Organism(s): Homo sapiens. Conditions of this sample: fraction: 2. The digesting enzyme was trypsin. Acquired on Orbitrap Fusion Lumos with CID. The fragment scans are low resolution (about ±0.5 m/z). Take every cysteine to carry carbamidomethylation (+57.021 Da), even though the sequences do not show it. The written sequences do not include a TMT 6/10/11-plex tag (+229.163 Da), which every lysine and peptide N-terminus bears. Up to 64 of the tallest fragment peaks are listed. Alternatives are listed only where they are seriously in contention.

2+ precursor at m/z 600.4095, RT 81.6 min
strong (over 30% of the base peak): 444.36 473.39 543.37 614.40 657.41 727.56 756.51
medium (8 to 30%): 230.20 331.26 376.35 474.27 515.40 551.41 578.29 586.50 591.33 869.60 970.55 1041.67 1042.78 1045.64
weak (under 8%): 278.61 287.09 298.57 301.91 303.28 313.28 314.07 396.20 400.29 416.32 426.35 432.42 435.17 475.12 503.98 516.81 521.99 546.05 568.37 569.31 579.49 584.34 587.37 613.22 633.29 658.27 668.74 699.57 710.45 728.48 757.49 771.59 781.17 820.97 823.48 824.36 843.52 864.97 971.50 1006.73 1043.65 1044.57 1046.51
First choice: TLVALPK
Match probability: 99%
Modifications: only the fixed ones | Monoisotopic mass: 1198.8055 Da | Error: -0.9 ppm | Matched intensity: 76% | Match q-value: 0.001 | Precursor neutral mass: 1198.804 Da | Residues the ladder does not order: none
Ions assigned: a1 at 303.28, b1 at 331.26, y1 at 376.35, a2 at 416.32, b2-H2O at 426.35, b2 at 444.36, y2 at 473.39, y2 13C at 474.27, a3 at 515.40, b3 at 543.37, y3-H2O at 568.37, y3 at 586.50, y3 13C at 587.37, prec-H2O++ at 591.33, b4 at 614.40, y4 at 657.41, y4 13C at 658.27, a5 at 699.57, b5 at 727.56, b5 13C at 728.48, y5 at 756.51, y5 13C at 757.49, y6 at 869.60